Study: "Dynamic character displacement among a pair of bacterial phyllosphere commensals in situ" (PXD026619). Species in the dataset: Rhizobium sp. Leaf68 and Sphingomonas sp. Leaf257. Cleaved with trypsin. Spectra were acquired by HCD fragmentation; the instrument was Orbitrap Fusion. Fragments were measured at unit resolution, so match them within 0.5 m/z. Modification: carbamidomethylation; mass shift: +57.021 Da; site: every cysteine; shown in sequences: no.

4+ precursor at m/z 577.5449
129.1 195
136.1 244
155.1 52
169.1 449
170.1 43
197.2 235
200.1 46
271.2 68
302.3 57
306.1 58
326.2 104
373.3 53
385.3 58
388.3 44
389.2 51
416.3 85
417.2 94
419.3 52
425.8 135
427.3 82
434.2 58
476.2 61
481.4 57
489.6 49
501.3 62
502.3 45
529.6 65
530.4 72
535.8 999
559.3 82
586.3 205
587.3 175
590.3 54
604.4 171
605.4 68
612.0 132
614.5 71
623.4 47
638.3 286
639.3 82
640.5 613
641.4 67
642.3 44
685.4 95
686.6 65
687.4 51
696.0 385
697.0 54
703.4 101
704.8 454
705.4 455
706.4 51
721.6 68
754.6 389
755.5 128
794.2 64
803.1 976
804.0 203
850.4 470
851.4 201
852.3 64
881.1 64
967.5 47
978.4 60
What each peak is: y3+ +YRY (501.3), y4+ +H (638.3), y6+ +PD (850.4), y6++ (425.8), y7+ +K (978.4), y9++ +PF (612.0), y10++ +G (640.5), y10+++ (427.3), y11++ +E (704.8), y12++ +V (754.6), y13++ +P (803.1), y13+++ (535.8), y15++ +GV (881.1), b2+ +QA (200.1), b3+ +A (271.2), b4+ +Y (434.2), b6+ +IG (604.4), b7+ +V (703.4), y11-H2O++ (696.0), b4-H2O+ (416.3), b4-NH3+ (417.2), b6-H2O+ (586.3), b7-H2O+ (685.4), immonium Y (136.1), b6+ iso1 (605.4), y4+ iso1 (639.3), y6+ iso1 (851.4)
Match: QAAYIGVPVEGPFKPDHYRY 99%
Modified residues: none
Formula: C109H155N27O29
Backbone bonds with an ion: 14 of 19
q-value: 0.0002
Measured neutral mass: 2306.150 Da